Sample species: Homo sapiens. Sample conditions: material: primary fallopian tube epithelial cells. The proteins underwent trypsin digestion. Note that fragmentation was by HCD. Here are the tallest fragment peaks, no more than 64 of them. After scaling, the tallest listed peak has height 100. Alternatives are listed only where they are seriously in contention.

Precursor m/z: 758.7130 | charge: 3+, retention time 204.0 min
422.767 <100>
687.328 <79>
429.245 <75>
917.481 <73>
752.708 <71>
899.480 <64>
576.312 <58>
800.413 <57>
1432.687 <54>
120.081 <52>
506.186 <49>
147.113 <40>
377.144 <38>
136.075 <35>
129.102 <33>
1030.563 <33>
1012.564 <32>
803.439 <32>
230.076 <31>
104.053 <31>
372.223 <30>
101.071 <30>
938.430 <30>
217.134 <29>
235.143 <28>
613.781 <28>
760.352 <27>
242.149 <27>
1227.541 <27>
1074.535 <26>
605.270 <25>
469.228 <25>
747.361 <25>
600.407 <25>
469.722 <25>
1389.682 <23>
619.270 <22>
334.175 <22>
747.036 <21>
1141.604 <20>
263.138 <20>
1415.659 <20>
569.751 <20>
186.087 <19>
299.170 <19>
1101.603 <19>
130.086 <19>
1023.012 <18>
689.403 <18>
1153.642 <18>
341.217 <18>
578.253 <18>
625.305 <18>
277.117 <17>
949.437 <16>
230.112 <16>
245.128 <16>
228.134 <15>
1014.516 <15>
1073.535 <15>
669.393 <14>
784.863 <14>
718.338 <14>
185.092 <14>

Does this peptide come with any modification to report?
No.

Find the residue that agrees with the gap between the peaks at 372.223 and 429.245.
The gap comes to 57.022. The residue that fits is glycine (G), residue mass 57.021.

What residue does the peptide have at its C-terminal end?
Lysine, K.

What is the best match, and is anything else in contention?
QTQQRPTDMSALNNLFGPQK - secure, 99%

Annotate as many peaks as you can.
  101.071 a1
  104.053 M immonium
  120.081 F immonium
  129.102 y1-H2O
  130.086 y1-NH3
  147.113 y1
  228.134 internal LN
  230.112 b2
  299.170 internal ALN
  372.223 y3
  429.245 y4
  469.228 b8-H2O++
  469.722 b8-NH3++
  576.312 y5
  613.781 b11-H2O++
  625.305 b5-NH3
  752.708 parent-H2O+++
  784.863 b14-NH3++
  803.439 y7
  917.481 y8
  938.430 b8-NH3
  1023.012 y18++
  1030.563 y9
  1073.535 y19++
  1101.603 y10
  1227.541 b11-NH3

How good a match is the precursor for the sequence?
The error is -2.2 ppm, given a calculated m/z of 758.7147.

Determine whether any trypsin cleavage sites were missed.
Count: 0.